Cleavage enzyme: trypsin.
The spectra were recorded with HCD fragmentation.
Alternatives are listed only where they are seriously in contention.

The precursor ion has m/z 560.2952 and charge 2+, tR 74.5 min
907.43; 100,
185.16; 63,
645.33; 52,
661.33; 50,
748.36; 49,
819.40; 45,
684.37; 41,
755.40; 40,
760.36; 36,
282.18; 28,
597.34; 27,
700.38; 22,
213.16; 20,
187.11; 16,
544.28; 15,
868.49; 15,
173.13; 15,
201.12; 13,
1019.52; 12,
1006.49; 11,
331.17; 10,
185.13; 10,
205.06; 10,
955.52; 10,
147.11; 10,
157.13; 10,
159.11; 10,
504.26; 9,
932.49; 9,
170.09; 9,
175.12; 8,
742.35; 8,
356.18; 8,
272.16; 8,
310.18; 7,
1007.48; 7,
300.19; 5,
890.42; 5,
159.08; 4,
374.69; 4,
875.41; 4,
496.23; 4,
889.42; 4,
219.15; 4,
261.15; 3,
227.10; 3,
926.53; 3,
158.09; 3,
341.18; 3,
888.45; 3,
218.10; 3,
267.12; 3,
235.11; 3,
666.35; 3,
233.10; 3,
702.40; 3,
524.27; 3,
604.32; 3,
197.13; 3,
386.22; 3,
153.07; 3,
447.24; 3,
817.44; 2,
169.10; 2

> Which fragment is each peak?
158.09  y1-NH3
175.12  y1
185.16  a2
213.16  b2
386.22  y4
544.28  y6
645.33  y7
742.35  y8-H2O
760.36  y8
907.43  y9
1006.49  y10

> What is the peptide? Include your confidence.
IVFDTGTGGPR
Probability: 98%
Another precursor seems to contribute: VSLASPEM(ox)IR [z=2] - b2 187.11, b3 300.19, y5 661.33, y6 748.36, y7 819.40, y9 1019.52